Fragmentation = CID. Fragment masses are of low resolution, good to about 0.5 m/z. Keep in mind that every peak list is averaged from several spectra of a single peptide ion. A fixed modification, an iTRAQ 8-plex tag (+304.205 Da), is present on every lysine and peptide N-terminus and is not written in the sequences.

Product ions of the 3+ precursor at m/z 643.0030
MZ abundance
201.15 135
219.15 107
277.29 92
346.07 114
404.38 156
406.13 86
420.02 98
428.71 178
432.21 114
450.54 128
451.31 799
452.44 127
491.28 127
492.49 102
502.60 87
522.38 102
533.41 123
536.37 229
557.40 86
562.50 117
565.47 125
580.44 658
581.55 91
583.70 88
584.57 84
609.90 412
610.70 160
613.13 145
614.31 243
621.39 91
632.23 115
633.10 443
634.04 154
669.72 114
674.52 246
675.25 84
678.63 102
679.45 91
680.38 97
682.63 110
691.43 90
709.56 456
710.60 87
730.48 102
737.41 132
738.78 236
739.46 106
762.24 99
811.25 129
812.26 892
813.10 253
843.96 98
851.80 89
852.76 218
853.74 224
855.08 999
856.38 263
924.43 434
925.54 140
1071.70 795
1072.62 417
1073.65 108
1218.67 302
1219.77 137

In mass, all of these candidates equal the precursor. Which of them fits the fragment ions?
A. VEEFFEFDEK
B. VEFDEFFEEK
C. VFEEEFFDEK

Selected: B, VEFDEFFEEK. Match counts for b and y ions: 6 for A, 13 for B and 5 for C.

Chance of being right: 99%
Fragment matches: 404.38: b1; 451.31: y1; 452.44: y1 iso1; 502.60: y5^2+; 533.41: b2; 536.37: b6^2+; 562.50: y2-18; 580.44: y2; 581.55: y2 iso1; 609.90: b7^2+; 674.52: b8^2+; 680.38: b3; 691.43: y3-18; 709.56: y3; 710.60: y3 iso1; 738.78: b9^2+; 856.38: y4; 924.43: b5; 925.54: b5 iso1; 1071.70: b6; 1072.62: b6 iso1; 1218.67: b7; 1219.77: b7 iso1